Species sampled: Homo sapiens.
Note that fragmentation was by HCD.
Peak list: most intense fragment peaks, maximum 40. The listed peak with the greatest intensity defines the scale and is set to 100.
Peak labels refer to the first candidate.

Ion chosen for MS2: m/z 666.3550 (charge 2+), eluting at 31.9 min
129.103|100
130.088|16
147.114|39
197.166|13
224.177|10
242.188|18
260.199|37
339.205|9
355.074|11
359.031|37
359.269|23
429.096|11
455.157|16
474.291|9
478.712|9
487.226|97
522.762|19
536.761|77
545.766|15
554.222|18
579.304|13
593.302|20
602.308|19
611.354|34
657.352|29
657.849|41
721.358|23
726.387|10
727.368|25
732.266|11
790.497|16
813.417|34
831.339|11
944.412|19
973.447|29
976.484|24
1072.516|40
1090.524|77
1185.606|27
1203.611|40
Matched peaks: 147.114 -> y1 +K | 260.199 -> y2 +I | 359.269 -> y3 +V | 474.291 -> y4 +D | 611.354 -> y5 +H | 726.387 -> y6 +D | 813.417 -> y7 +S | 976.484 -> y8 +Y | 1090.524 -> y9 +N | 545.766 -> y9 2+ | 1203.611 -> y10 +L | 602.308 -> y10 2+ | 242.188 -> b2 +KL | 721.358 -> b6 | 973.447 -> b8 +HD | 487.226 -> b8 2+ | 1072.516 -> b9 +V | 536.761 -> b9 2+ | 1185.606 -> b10 +I | 593.302 -> b10 2+ | 129.103 -> y1-H2O | 130.088 -> y1-NH3 | 224.177 -> b2-H2O | 339.205 -> b3-NH3 | 478.712 -> b8-NH3 2+ | 657.352 -> precursor-H2O 2+ | 657.849 -> precursor-NH3 2+ | 455.157 -> internal-SDHD
Likeliest peptide: KLNYSDHDVIK - 99%
Theoretical neutral mass: 1330.6881 Da | Cleavages seen: 10 of 10 | Protein: AP-2 complex subunit mu (AP2M1, Q96CW1) | Taxon: Homo sapiens | Order not shown by the fragments: none